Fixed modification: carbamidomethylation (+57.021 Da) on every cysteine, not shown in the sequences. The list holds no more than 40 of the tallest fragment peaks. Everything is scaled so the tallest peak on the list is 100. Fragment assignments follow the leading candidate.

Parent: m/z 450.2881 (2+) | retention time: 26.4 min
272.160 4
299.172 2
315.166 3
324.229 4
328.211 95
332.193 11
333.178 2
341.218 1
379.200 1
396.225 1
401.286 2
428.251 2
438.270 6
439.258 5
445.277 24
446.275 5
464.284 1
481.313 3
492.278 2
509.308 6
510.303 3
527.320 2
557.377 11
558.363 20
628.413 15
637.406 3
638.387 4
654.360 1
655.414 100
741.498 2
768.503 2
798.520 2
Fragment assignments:
272.160 b3
401.286 y3
557.377 y5
628.413 y6
741.498 y7
798.520 y8
Putative peptide: TGLAGVILR - 0.90
Modified residues: none
Formula: C40H74N12O11
Theoretical neutral mass: 898.5600 Da
Share of listed intensity explained: 10%
Bonds covered: 5 of 8
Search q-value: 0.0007
Protein's organism: Myxococcus xanthus
Observed mass: 898.562 Da
Stretches of unproven order: G5-V6, I7-R9

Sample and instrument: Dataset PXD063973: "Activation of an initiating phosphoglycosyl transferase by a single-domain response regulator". The sample comes from Myxococcus xanthus DK 1622. Experimental condition: strain: DK1622 background; material: cells. The proteins underwent trypsin digestion. Precursors were fragmented using HCD; instrument: Orbitrap Exploris 480.